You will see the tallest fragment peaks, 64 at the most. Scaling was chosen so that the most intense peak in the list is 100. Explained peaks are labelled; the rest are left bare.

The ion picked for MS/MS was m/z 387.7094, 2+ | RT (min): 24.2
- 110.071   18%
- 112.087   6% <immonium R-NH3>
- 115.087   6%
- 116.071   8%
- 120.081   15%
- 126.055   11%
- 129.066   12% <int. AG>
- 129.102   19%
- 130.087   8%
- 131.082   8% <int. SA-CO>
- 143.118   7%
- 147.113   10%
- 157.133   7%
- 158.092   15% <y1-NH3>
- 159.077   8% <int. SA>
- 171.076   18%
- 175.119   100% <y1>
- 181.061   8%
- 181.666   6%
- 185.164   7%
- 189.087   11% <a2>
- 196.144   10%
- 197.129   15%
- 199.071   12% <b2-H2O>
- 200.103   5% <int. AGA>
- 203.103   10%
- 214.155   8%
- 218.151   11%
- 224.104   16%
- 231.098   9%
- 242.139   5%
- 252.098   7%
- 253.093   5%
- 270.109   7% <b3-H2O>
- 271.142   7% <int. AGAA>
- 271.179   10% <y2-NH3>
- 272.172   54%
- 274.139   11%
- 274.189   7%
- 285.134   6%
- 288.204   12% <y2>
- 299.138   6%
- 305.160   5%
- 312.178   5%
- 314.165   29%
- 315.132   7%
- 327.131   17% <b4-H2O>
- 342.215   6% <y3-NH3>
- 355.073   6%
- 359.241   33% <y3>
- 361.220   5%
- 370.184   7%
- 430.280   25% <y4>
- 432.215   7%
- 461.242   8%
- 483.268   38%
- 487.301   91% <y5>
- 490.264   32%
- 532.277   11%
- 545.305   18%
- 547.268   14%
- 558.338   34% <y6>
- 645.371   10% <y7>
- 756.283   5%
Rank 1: ESAGAAIR (confident, 99%)
Chemical formula: C31H55N11O12
Precursor mass error: +1.4 ppm
Bonds covered: 7 of 7
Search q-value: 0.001
Source protein: Uncharacterized HTH-type transcriptional regulator Rv0023 (Rv0023, P9WMI3)
Protein's organism: Mycobacterium tuberculosis
Order not shown by the fragments: none

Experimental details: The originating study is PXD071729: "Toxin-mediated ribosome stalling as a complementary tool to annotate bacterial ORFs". Sample: Mycobacterium tuberculosis H37Rv. The proteins underwent trypsin digestion. Run on Orbitrap Eclipse.